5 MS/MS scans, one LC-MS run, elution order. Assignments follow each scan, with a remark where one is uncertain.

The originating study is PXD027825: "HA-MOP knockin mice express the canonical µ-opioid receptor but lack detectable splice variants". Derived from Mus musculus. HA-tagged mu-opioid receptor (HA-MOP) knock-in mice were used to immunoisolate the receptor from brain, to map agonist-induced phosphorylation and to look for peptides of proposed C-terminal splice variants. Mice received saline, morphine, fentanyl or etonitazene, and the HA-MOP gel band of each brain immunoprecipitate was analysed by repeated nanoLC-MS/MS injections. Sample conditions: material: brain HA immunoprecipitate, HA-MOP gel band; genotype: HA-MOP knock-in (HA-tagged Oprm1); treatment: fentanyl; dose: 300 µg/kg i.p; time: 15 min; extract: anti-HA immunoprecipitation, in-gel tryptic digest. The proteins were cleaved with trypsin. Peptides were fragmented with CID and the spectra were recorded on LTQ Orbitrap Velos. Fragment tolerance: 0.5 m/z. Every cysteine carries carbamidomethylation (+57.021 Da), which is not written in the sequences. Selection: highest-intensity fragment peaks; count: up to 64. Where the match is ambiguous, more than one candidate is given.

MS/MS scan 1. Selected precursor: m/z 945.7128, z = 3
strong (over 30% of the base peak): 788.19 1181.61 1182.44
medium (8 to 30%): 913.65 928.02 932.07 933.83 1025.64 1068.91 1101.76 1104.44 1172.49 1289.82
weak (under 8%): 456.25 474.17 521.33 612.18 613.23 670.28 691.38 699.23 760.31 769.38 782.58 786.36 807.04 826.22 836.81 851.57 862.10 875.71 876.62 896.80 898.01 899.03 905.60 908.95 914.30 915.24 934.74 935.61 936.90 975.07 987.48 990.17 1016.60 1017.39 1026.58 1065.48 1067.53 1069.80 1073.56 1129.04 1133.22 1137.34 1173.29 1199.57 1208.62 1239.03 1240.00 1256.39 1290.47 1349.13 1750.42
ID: GSLTDPGASPSN[Deamidated]GCQDSTDTESNHEDR
Probability: 95%
Molecular formula: C108H167N35O53S; Protein match: Zinc finger protein Eos (Ikzf4, Q8C208); Protein positions: 441-467
Explained peaks:
670.28 → y5
987.48 → y8 +TES
1290.47 → y11 +STD
933.83 → y16(2+)
1025.64 → y18(2+) +PS
1068.91 → y19(2+) +S
1104.44 → y20(2+) +A
1133.22 → y21(2+) +G
1181.61 → y22(2+) +P
788.19 → y22(3+)
1239.03 → y23(2+) +D
1289.82 → y24(2+) +T
474.17 → b5
699.23 → b8 +PGA
786.36 → b9 +S
1172.49 → y22-H2O(2+)
456.25 → b5-H2O
1067.53 → b12-H2O

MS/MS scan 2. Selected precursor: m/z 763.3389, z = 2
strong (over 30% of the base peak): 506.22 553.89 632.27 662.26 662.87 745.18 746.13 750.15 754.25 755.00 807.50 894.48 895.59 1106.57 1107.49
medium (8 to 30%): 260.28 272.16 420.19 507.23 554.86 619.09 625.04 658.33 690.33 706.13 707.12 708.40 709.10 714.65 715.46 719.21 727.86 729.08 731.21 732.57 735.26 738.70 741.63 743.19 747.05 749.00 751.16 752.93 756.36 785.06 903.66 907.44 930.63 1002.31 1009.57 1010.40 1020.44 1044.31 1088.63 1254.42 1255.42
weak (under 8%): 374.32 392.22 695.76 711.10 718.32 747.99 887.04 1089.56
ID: SDGCPN[Deamidated]STSLPHPR
Probability: 99%
Molecular formula: C61H96N20O24S; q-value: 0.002; Protein match: SH2 domain-containing protein 3C (Sh2d3c, Q9QZS8); Protein positions: 369-382
Explained peaks:
272.16 → y2 +PR
506.22 → y4 +PH
807.50 → y7 +TSL
894.48 → y8 +S
1009.57 → y9 +N[Deamidated]
1106.57 → y10 +P
553.89 → y10(2+)
662.26 → y12(2+) +GC
260.28 → b3 +SDG
420.19 → b4 +C
632.27 → b6 +PN[Deamidated]
719.21 → b7 +S
907.44 → b9 +TS
1020.44 → b10 +L
1254.42 → b12 +PH
1088.63 → y10-H2O
711.10 → y13-H2O(2+)
1002.31 → b10-H2O
754.25 → parent-H2O(2+)
507.23 → y4 M+1
895.59 → y8 M+1
1107.49 → y10 M+1
1255.42 → b12 M+1

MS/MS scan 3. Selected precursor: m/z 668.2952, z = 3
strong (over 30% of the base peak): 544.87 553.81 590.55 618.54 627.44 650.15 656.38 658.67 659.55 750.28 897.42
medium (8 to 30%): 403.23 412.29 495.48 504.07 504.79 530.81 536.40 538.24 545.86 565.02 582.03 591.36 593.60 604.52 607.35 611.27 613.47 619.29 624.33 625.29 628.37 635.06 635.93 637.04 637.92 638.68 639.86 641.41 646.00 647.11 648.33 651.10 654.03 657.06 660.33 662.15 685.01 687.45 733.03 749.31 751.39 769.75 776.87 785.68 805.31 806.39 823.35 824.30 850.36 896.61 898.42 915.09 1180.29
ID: ERDHSPTPSVFN[Deamidated]SDEER
Probability: 95%
Molecular formula: C82H123N25O34; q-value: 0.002; Protein match: Pre-mRNA 3'-end-processing factor FIP1 (Fip1l1, Q9D824); Protein positions: 475-491
Explained peaks:
635.06 → y5
750.28 → y6 +N[Deamidated]
897.42 → y7 +F
590.55 → y10(2+) +PSV
641.41 → y11(2+) +T
538.24 → b4
823.35 → b7 +SPT
412.29 → b7(2+)
553.81 → b10(2+) +PSV
627.44 → b11(2+) +F
685.01 → b12(2+) +N[Deamidated]
915.09 → b16(2+)
805.31 → b7-H2O
544.87 → b10-H2O(2+)
618.54 → b11-H2O(2+)
850.36 → b15(2+) or y15-H2O(2+)
751.39 → y6 M+1
824.30 → b7 M+1
898.42 → y7 M+1

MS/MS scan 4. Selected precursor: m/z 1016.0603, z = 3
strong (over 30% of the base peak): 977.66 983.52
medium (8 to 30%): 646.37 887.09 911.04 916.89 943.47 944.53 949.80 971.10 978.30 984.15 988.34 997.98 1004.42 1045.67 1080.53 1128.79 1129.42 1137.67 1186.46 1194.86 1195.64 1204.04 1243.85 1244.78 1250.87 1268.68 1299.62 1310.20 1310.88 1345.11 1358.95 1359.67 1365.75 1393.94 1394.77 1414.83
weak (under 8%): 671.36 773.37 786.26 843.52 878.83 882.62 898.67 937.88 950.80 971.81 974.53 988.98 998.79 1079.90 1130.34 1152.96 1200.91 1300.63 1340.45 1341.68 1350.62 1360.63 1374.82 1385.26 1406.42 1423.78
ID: VTETEDDS[Phospho]DSDSDDDEDDVHVTIGDIK
Probability: 85%
Close rivals: VTETEDDSDS[Phospho]DSDDDEDDVHVTIGDIK (15%)
Molecular formula: C117H181N30O63P; Protein match: Pre-mRNA 3'-end-processing factor FIP1 (Fip1l1, Q9D824); Protein positions: 77-103
Explained peaks for the first candidate:
646.37 → y6
882.62 → y8 +HV
843.52 → y15(2+)
887.09 → y16(2+) +S
944.53 → y17(2+) +D
988.34 → y18(2+) +S
1045.67 → y19(2+) +D
1129.42 → y20(2+) +S[Phospho]
1186.46 → y21(2+) +D
1243.85 → y22(2+) +D
1358.95 → y24(2+) +TE
1423.78 → y25(2+) +E
1200.91 → b21(2+)
1393.94 → b25(2+)
1079.90 → y20-H3PO4(2+)
1137.67 → y21-H3PO4(2+)
1310.20 → y24-H3PO4(2+)
1374.82 → y25-H3PO4(2+)
974.53 → b9-H3PO4
1345.11 → b25-H3PO4(2+)
983.52 → parent-H3PO4(3+)

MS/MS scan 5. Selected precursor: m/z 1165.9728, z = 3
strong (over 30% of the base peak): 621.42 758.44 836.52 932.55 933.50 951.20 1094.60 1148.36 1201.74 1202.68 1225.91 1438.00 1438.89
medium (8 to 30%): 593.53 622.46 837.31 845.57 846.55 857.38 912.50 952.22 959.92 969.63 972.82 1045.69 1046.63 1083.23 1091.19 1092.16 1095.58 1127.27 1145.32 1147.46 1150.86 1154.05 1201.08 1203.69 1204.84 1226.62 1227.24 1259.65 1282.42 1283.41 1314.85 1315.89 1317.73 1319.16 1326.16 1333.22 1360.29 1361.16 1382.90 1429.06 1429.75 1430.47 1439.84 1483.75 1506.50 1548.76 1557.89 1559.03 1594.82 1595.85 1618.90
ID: not identified